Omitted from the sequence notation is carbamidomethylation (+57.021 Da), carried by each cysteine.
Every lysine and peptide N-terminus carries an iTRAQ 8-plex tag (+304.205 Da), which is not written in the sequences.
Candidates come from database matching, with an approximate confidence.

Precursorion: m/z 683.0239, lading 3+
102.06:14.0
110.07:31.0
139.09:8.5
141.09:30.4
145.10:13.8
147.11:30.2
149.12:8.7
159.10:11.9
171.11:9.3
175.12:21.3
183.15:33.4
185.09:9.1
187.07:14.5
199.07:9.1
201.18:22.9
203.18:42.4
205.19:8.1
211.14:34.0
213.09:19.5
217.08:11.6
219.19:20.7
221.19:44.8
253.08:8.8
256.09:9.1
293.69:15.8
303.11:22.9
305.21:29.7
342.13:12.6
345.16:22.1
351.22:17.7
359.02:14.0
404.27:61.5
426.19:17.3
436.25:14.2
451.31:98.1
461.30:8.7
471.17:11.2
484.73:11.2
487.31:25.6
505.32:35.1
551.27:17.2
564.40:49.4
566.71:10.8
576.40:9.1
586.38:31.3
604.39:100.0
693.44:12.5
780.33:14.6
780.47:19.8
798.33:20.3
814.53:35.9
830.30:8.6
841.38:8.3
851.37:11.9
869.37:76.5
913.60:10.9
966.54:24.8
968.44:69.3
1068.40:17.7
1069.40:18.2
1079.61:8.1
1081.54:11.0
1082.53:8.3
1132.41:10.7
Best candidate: MDCSAVLGESELK
Assignment confidence: confident
Modified residues: only the fixed ones
Calculated mass: 2046.0587 Da
Share of listed intensity explained: 32%
Backbone bonds with an ion: 10 of 12
Precursor neutral mass: 2046.050 Da
Cleavage: one end was not made by the enzyme
Order not fixed by the main ion series: C3-S4, G8-E9
Fragment annotation: imm. E 102.06, b1+ 436.25, y1+ 451.31, b2+ 551.27, y2+ 564.40, y3+ 693.44, b4-H2O+ 780.33, y4+ 780.47, b4+ 798.33, a5+ 841.38, b5-H2O+ 851.37, b5+ 869.37, y6+ 966.54, b6+ 968.44, y7+ 1079.61, b7+ 1081.54

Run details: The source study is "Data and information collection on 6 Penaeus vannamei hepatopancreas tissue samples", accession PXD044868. Sample source (organism): Penaeus vannamei. Sample conditions: material: hepatopancreas; treatment: white spot syndrome virus infection; time: 12 h post infection. Proteins were digested with trypsin. Acquisition instrument: Q Exactive HF.